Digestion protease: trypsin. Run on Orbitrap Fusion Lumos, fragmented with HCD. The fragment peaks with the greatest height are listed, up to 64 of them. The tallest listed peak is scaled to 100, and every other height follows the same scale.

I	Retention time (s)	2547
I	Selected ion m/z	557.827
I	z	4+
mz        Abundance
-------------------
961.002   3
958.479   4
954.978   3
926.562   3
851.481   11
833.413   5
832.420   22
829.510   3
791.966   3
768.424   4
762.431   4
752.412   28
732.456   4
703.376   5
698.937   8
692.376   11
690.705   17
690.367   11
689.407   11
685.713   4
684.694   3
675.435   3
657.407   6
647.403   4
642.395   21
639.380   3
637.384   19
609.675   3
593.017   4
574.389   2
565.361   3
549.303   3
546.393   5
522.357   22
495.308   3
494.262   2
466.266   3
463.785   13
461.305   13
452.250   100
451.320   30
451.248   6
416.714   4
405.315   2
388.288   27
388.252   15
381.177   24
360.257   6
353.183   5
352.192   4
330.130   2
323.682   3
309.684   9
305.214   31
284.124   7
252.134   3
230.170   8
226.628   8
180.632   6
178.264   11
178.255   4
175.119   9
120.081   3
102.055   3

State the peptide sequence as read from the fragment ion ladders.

The precursor m/z of 557.827 at charge 4+ translates to a neutral mass of 2227.279 Da.

The y series goes from the C-terminus, and its starting value is water plus a proton (19.018):
y1 451.320: +432.302 = K(+304.21)
y2 522.357: +71.037 = A
y3 637.384: +115.027 = D
y4 752.412: +115.028 = D
y5 851.481: +99.069 = V
Mass difference, last y ion to MH+: 1376.81 = a gap of unknown composition

From a start of one proton (1.007), the b ions read from the N-terminal end:
b1 452.250: +451.243 = M(+15.99) with the terminal +304.21
b2 549.303: +97.053 = P
b4 703.376: +154.073 = a mass that would fit G + P
b5 832.420: +129.044 = E

The complement of y 851.481 lies 545.39 from b 832.420: a mass that would fit K(+304.21) + L/I

Combined: [TMTpro]-M[Oxidation]P{154.073}E{545.39}VDDAK[TMTpro]. These steps give only the mass of each gap.

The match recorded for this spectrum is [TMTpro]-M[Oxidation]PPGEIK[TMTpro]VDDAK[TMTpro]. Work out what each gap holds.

154.073 = PG (calculated 154.074)
545.39 = IK[TMTpro] (calculated 545.386)
Whole peptide: calculated 2227.270 Da, measured 2227.279.

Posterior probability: 99%
Interpreted peaks:
mz,ion
102.055,Imm-E
252.134,int. PPG
284.124,int. PGE
305.214,cleaved tag
330.130,int. VDD
381.177,int. PPGE
451.320,y1
452.250,b1
494.262,int. PPGEI
522.357,y2
546.393,int. IK[TMTpro]
549.303,b2
593.017,y11+++
637.384,y3
639.380,b4-CH4SO
642.395,y6++
647.403,int. K[TMTpro]VD
675.435,int. EIK[TMTpro]
689.407,b7++
698.937,y7++
703.376,b4
732.456,int. GEIK[TMTpro]
752.412,y4
762.431,int. K[TMTpro]VDD
768.424,b5-CH4SO
791.966,y9++
829.510,int. PGEIK[TMTpro]
832.420,b5
851.481,y5
926.562,int. PPGEIK[TMTpro]